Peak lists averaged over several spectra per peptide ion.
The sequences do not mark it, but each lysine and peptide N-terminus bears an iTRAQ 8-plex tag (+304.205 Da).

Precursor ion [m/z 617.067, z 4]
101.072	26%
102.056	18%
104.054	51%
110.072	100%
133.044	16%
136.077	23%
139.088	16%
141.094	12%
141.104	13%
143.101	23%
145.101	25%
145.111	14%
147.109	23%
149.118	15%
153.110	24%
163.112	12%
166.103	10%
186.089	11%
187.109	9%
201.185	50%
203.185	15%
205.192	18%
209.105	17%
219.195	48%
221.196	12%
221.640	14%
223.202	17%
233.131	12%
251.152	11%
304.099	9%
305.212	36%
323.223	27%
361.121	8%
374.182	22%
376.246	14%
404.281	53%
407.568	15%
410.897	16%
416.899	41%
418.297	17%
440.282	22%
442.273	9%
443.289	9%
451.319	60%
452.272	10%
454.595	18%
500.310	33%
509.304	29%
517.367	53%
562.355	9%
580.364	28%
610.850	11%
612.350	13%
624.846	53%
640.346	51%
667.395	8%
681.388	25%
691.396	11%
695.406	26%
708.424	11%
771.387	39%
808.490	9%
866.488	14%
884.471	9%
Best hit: FGMMLGQGMDVQSAQEK
Estimated confidence: very strong, 99%
Molecular formula: C91[13C]14H173N27[15N]2O32S3
Intensity explained: 28%
Bonds covered: 8 of 16
Species: Escherichia coli
Residues whose order the peaks leave open: F1-G2, G6-Q12, S13-A14
Annotation: 451.319 (y1) | 580.364 (y2) | 708.424 (y3) | 866.488 (y5) | 509.304 (b2) | 640.346 (b3) | 771.387 (b4) | 884.471 (b5) | 562.355 (y2-H2O) | 691.396 (y3-NH3) | 612.350 (a3) | 304.099 (int. GMD) | 101.072 (Imm-Q) | 102.056 (Imm-E) | 104.054 (Imm-M) | 305.212 (tag ion)

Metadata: The sample was taken from Escherichia coli. These are HCD spectra.